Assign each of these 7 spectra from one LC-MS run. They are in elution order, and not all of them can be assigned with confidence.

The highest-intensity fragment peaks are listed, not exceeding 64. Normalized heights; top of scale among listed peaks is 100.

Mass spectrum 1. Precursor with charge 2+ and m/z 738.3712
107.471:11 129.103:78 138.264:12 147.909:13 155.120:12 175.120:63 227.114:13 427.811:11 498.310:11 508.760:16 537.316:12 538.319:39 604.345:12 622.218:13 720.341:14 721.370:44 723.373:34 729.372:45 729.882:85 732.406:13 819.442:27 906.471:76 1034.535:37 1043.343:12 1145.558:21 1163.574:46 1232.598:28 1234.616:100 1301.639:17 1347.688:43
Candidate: no reliable match
Observed mass: 1474.728 Da

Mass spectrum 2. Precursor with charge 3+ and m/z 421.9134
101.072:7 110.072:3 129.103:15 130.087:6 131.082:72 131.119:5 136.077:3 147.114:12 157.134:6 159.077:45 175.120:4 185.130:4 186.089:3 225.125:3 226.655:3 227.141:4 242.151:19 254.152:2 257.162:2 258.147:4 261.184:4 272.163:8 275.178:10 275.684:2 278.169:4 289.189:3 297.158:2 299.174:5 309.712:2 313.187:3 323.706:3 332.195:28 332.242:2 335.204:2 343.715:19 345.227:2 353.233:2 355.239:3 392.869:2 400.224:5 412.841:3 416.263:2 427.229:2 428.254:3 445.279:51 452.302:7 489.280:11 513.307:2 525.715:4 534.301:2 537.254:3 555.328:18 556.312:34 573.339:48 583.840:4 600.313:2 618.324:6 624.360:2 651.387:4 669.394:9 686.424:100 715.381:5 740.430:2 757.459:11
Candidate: none found
Observed mass: 1262.718 Da
Seems to contain ions of: SALQLGQK/2 at m/z 422.75, with y1 147.114, b2 159.077, b3 272.163, y3 332.195, y4 445.279, b5 513.307, y5 573.339, y6 686.424, y7 757.459

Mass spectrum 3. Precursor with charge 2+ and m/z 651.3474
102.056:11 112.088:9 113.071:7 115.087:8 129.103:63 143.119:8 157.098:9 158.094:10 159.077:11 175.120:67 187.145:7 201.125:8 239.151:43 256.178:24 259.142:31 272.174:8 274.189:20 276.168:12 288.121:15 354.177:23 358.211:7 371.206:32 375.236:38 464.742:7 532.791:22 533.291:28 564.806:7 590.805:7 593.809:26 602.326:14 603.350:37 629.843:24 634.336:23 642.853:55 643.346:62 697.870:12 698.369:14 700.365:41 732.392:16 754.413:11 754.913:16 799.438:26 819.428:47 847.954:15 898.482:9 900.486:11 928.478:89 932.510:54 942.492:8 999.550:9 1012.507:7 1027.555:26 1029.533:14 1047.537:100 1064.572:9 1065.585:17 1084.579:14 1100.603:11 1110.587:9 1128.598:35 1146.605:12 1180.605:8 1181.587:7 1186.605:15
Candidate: unknown
Observed mass: 1300.680 Da
Seems to contain ions of: VRDLSEVEVTR/2 at m/z 651.86, with y1 175.120, b2 256.178, y2 276.168, b3 371.206, y3 375.236, y5 603.350, b6 700.365, y6 732.392, b8 928.478, y8 932.510, y9 1047.537

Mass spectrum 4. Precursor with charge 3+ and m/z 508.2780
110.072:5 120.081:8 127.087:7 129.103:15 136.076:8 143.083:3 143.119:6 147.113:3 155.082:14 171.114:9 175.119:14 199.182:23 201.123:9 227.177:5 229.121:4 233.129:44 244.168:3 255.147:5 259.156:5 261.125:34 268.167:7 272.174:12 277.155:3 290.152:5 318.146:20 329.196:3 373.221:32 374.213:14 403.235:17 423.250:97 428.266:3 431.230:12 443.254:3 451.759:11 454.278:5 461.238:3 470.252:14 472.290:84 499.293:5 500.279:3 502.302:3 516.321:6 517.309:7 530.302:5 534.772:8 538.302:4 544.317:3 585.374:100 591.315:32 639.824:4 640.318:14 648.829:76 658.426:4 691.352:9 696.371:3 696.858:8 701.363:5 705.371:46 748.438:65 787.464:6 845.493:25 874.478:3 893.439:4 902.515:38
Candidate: ILDLEHK(+42.01)DWRR
Chance of being right: 98%
Intensity explained: 26% | Cleavages seen: 7 of 10 | Observed mass: 1521.812 Da | Residues the ladder does not order: H6-D8, W9-R10
Fragment annotation:
648.829	y9^2
705.371	y10^2
591.315	y8^2
199.182	a2
470.252	y6^2
640.318	y9-NH3^2
175.119	y1
696.858	y10-NH3^2
534.772	y7^2
143.119	imm. K(ac)
499.293	y3-H2O
227.177	b2
110.072	imm. H
259.156	y3^2
639.824	y9-H2O^2
874.478	b7-NH3
696.371	y10-H2O^2
500.279	y3-NH3
Probable co-eluting peptide: LGPYLVTPR/2 at m/z 508.30, with b2 171.114, b3 268.167, y2 272.174, y3 373.221, b4 431.230, y4 472.290, b5 544.317, y5 585.374, y6 748.438, y7 845.493, y8 902.515

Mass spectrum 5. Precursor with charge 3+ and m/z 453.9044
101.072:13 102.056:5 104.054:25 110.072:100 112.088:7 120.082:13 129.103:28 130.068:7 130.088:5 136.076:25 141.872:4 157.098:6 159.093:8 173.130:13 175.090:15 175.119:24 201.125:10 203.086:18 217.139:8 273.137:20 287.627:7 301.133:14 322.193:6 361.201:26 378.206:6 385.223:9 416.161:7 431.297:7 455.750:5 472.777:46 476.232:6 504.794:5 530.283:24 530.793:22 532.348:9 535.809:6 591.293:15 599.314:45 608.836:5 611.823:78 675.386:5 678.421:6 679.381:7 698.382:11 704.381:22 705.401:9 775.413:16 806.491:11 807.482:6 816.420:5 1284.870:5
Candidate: HYDWQSLVRR
Chance of being right: 70%
Could also be: anything else (30%)
Observed mass: 1358.691 Da
Fragment annotation:
110.072	imm. H
611.823	y9^2
472.777	y7^2
136.076	imm. Y
175.119	y1
530.283	y8^2
273.137	a2
301.133	b2
173.130	int. SL-CO
101.072	imm. Q
201.125	int. SL
159.093	imm. W
112.088	imm. R-NH3
416.161	b3

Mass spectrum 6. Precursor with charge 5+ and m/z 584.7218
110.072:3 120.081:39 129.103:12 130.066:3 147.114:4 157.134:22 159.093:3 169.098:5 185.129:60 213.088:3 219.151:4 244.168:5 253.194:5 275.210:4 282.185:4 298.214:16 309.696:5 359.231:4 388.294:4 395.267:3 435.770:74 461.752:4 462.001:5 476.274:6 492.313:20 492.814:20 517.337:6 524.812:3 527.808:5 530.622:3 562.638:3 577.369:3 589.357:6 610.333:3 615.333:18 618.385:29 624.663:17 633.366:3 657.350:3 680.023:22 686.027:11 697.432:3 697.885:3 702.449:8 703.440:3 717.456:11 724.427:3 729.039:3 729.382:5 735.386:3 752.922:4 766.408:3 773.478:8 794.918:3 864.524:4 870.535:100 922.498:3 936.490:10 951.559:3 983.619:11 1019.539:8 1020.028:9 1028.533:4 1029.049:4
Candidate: IADGIAKTGKPVAYFGIEGQGELKTVEK
Chance of being right: 50%
Could also be: anything else (50%)
Observed mass: 2918.573 Da
Fragment annotation:
185.129	b2
120.081	imm. F
157.134	a2
129.103	y1-H2O
717.456	y6
476.274	y4
359.231	y6^2
147.114	y1
1029.049	b21-NH3^2
657.350	y12-NH3^2

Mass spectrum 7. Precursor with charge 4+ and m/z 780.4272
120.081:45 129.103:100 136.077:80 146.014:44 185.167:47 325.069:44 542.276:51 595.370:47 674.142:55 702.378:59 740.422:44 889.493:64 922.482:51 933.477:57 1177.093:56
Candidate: none found
Observed mass: 3117.680 Da

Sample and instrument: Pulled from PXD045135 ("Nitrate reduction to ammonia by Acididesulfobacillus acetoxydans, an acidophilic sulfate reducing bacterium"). Biological source: Acididesulfobacillus acetoxydans. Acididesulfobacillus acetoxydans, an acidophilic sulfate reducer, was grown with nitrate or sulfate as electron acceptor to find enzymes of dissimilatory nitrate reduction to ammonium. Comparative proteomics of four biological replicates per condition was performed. Experimental condition: strain: DSM 29876; material: cells; medium: anoxic basal medium with glycerol and yeast extract; time: mid-exponential phase; treatment: nitrate as electron acceptor (20 mM nitrate). Peptides were produced with trypsin as the protease. The fragmentation method was HCD, and the measurements were made on Orbitrap Exploris 480.